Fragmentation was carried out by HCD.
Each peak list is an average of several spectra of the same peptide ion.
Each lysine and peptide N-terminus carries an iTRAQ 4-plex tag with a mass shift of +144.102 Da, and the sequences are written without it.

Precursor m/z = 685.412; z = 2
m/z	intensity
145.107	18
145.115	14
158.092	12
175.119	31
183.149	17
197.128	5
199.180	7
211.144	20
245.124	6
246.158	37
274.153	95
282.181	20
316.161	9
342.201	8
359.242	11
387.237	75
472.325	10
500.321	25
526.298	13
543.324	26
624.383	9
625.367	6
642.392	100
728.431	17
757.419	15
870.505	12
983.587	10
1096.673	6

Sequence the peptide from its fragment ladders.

The precursor at m/z 685.412, charge 2+, has a neutral mass of 1368.809 Da.

Reading the y ions from the C-terminus, with water plus a proton (19.018) as the start:
y1 175.119: +156.101 = R
y 543.324: +368.205 = an open gap
y 642.392: +99.068 = V
y 757.419: +115.027 = D
y 870.505: +113.086 = L/I
y 983.587: +113.082 = L/I
y 1096.673: +113.086 = L/I
From the final y ion to the whole peptide (MH+): 273.14 = E with the terminal +144.10

In the b series, reading runs from the N-terminus and begins at a proton (1.007):
b1 274.153: +273.146 = E with the terminal +144.10
b2 387.237: +113.084 = L/I
b3 500.321: +113.084 = L/I
b5 728.431: +228.110 = a gap consistent with D + L/I, or E + V, or M + P

From these steps alone: ELLLDV[368.205]R. L stands for leucine or isoleucine, which have the same mass.

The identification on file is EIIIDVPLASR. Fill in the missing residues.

- PLAS: calculated 368.206, observed 368.205
Its calculated mass is 1368.810 Da, and the precursor gives 1368.809.

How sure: 0.99
What each peak is: 145.107 [tag ion] | 158.092 [y_1-NH3] | 175.119 [y_1] | 183.149 [PL-CO internal] | 197.128 [VP internal] | 211.144 [PL internal] | 245.124 [y_2-NH3] | 246.158 [a_1] | 274.153 [b_1] | 282.181 [PLA internal] | 316.161 [y_3-NH3] | 342.201 [IID internal] | 359.242 [a_2] | 387.237 [b_2] | 472.325 [a_3] | 500.321 [b_3] | 526.298 [y_5-NH3] | 543.324 [y_5] | 624.383 [y_6-H2O] | 625.367 [y_6-NH3] | 642.392 [y_6] | 728.431 [b_5] | 757.419 [y_7] | 870.505 [y_8] | 983.587 [y_9] | 1096.673 [y_10]